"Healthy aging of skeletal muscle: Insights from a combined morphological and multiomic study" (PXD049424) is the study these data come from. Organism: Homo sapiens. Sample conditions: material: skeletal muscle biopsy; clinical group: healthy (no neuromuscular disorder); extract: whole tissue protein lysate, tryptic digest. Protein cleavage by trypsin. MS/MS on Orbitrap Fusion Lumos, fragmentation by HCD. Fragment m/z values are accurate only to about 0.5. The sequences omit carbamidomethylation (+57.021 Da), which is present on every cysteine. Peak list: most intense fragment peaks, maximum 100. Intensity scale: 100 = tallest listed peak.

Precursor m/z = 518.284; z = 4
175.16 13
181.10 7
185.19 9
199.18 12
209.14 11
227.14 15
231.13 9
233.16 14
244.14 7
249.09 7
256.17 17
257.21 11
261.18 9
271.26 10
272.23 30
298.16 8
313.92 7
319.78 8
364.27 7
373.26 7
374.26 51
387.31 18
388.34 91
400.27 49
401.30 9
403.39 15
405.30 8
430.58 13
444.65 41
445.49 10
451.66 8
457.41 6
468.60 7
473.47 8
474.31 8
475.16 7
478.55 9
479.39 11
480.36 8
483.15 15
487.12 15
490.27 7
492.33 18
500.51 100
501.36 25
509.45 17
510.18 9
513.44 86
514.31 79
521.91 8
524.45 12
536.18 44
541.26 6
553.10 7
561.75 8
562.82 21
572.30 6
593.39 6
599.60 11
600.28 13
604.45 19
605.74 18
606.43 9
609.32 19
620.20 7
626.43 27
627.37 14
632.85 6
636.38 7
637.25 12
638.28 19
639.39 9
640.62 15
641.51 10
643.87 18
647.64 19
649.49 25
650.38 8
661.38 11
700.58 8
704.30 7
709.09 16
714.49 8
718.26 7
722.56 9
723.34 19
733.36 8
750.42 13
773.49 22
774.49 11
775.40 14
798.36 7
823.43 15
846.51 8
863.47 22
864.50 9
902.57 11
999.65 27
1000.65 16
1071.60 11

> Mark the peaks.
{"y1 +R": 175.16, "y2 +P": 272.23, "y3 +K": 400.27, "y4 +I": 513.44, "y5 +I": 626.43, "y5++": 313.92, "y6 +F": 773.49, "y6++": 387.31, "y7 +E": 902.57, "y8 +P": 999.65, "y8++": 500.51, "y10++ +HA": 604.45, "b2 +[Formyl]-LN": 256.17, "b5 +EDH": 637.25, "b6 +L": 750.42, "b7 +L": 863.47, "b9 +HA": 1071.60, "b11++ +PE": 649.49, "b12++ +F": 723.34, "b5-NH3": 620.20, "b6-NH3": 733.36, "y9++ or b9++": 536.18, "y3 isotope": 401.30, "y5 isotope": 627.37, "y6 isotope": 774.49, "b7 isotope": 864.50, "y8 isotope": 1000.65}

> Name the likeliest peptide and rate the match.
[Formyl]-LNEDHLLHAPEFIIKPR (fairly confident)

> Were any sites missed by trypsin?
None were missed.

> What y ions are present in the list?
y1, y2, y3, y4, y5, y6, y7, y8 and y10.

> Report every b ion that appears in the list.
b2, b5, b6, b7, b9, b11 and b12.

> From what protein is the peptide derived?
Myomesin-1 (MYOM1, P52179), residues 268 to 284.